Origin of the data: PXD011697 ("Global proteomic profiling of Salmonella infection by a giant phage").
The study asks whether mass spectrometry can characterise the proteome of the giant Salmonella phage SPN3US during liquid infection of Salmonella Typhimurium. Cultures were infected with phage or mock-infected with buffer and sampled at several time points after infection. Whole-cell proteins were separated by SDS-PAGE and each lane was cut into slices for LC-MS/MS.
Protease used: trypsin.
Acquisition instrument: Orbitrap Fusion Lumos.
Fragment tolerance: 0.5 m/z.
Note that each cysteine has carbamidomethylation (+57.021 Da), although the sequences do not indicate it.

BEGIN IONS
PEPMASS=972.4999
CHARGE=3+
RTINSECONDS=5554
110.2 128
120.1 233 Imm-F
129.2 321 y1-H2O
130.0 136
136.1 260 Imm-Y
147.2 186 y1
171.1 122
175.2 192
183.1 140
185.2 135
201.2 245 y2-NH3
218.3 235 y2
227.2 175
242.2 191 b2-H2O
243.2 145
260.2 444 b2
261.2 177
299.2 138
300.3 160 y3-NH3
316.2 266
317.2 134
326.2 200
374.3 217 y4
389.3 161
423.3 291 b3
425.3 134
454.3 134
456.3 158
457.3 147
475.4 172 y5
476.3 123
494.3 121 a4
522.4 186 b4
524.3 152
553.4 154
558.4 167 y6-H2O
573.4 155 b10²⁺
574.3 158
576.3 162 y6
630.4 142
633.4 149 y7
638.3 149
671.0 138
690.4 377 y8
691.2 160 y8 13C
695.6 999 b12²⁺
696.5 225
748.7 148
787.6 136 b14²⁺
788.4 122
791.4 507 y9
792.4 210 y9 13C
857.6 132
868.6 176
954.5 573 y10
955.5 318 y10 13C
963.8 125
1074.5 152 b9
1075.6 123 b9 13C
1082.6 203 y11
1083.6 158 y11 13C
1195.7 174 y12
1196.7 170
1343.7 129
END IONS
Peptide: MQYVKPEVVAEDLAFLQYTGGTTGVAK, 99%
Chemical formula: C132H207N31O41S; Calculated mass: 2914.4786 Da; Error: -0.3 ppm; Bond coverage: 18 of 26; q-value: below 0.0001; Order not fixed by the main ion series: M1-Q2, K5-V9, E11-D12, L13-A14, G24-V25